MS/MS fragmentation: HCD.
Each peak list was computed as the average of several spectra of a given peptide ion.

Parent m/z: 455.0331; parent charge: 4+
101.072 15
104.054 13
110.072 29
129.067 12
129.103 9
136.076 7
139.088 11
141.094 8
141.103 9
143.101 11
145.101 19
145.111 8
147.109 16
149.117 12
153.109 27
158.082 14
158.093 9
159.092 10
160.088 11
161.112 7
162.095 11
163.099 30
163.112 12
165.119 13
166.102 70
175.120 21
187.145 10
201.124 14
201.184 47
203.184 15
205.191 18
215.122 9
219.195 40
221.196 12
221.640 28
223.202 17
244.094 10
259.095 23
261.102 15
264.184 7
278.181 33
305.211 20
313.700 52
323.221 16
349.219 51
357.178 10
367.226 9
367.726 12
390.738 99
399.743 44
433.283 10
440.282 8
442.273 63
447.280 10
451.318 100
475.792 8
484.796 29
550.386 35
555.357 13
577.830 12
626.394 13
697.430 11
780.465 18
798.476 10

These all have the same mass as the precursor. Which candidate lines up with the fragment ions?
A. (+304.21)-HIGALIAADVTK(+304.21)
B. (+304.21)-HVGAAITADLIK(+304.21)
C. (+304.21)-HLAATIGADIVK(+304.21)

Candidate C. How many b and y ions match? 5 for A, 3 for B and 14 for C.

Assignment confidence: secure
What each peak is:
mz,ion
451.318,y1
550.386,y2
442.273,b1
221.640,b1^2+
555.357,b2
278.181,b2^2+
626.394,b3
313.700,b3^2+
697.430,b4
349.219,b4^2+
798.476,b5
399.743,b5^2+
484.796,b7^2+
577.830,b9^2+
780.465,b5-H2O
390.738,b5-H2O^2+
447.280,b6-H2O^2+
475.792,b7-H2O^2+
101.072,int. GA-CO
129.067,int. GA
244.094,int. GAD
357.178,int. IGAD
110.072,immonium H
305.211,intact tag